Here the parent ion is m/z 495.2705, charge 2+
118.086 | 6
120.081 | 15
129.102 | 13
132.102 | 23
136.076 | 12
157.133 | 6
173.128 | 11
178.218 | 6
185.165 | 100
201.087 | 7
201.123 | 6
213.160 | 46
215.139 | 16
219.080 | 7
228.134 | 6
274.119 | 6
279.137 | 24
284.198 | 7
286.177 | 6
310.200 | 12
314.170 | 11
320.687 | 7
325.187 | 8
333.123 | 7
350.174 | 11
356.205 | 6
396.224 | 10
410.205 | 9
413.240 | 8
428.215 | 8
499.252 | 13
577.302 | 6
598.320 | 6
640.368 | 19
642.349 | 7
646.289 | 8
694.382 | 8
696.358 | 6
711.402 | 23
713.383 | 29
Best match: VLAELNAM[Oxidation]L
How sure: 0.99
Modifications: oxidation on M8; Formula: C43H76N10O14S; Calculated monoisotopic mass: 988.5263 Da; Error: +0.1 ppm; Bond coverage: 6 of 8; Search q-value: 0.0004; Taxon: Homo sapiens; Order not shown by the fragments: V1-L2, L5-N6
Fragment annotation:
118.086 | 6 (unassigned)
120.081 | 15 (unassigned)
129.102 | 13 (unassigned)
132.102 | 23 (y1)
136.076 | 12 (unassigned)
157.133 | 6 (unassigned)
173.128 | 11 (unassigned)
178.218 | 6 (unassigned)
185.165 | 100 (a2)
201.087 | 7 (int. AE)
201.123 | 6 (unassigned)
213.160 | 46 (b2)
215.139 | 16 (y2-64)
219.080 | 7 (int. AM[Oxidation])
228.134 | 6 (int. LN)
274.119 | 6 (unassigned)
279.137 | 24 (y2)
284.198 | 7 (b3)
286.177 | 6 (y3-64)
310.200 | 12 (unassigned)
314.170 | 11 (int. LAE)
320.687 | 7 (unassigned)
325.187 | 8 (unassigned)
333.123 | 7 (int. NAM[Oxidation])
350.174 | 11 (y3)
356.205 | 6 (unassigned)
396.224 | 10 (unassigned)
410.205 | 9 (unassigned)
413.240 | 8 (b4)
428.215 | 8 (int. AELN)
499.252 | 13 (unassigned)
577.302 | 6 (y5)
598.320 | 6 (unassigned)
640.368 | 19 (b6)
642.349 | 7 (y6-64)
646.289 | 8 (unassigned)
694.382 | 8 (b7-17)
696.358 | 6 (unassigned)
711.402 | 23 (b7)
713.383 | 29 (y7-64)

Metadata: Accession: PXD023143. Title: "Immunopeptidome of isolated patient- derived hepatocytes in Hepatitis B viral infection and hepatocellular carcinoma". Origin (species): Homo sapiens. Experimental condition: extract: HLA-I bound peptides (immunoprecipitation). A protease was not used on the sample before the peptides were measured. For these measurements the instrument was Orbitrap Fusion Lumos and fragmentation was done by HCD.